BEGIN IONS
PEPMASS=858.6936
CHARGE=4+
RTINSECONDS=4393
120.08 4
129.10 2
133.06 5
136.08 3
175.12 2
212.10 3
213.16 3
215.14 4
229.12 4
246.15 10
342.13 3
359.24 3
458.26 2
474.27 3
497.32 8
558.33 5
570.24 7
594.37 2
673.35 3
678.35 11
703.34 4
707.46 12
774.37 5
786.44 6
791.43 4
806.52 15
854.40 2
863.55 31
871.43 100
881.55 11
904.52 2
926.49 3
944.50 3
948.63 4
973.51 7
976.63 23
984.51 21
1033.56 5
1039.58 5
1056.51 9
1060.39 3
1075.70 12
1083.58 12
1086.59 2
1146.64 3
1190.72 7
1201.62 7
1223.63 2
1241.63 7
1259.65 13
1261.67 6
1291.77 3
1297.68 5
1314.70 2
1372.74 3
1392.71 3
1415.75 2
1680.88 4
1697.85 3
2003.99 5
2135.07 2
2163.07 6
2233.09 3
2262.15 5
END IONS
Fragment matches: 175.12 = y1+ | 359.24 = y3+ | 474.27 = y4+ | 703.34 = y6+ | 774.37 = y7+ | 871.43 = y8+ | 984.51 = y9+ | 1083.58 = y10+ | 1297.68 = y12+ | 497.32 = b4+ | 594.37 = b5+ | 707.46 = b6+ | 806.52 = b7+ | 863.55 = b8+ | 976.63 = b9+ | 1075.70 = b10+ | 1190.72 = b11+ | 1291.77 = b12+ | 1680.88 = b15+ | 2135.07 = b19+ | 854.40 = y8-NH3+ | 2003.99 = b18-H2O+ | 2233.09 = b20-NH3+ | 948.63 = a9+ | 213.16 = int(IV) | 229.12 = int(ID) | 342.13 = int(PDE) | 570.24 = int(PDEID)
Rank 1: RLNIPIVGIVDTNC(+57.02)DPDEIDVVIPANDDAIR
Match confidence: 0.99
Next best: none found
Theoretical neutral mass: 3430.7402 Da
Mass error: +1.5 ppm
Bonds covered: 19 of 30
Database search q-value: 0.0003

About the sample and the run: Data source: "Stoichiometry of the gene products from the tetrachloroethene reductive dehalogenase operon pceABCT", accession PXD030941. Proteins were proteolysed with trypsin. Which instrument? Orbitrap Exploris 480.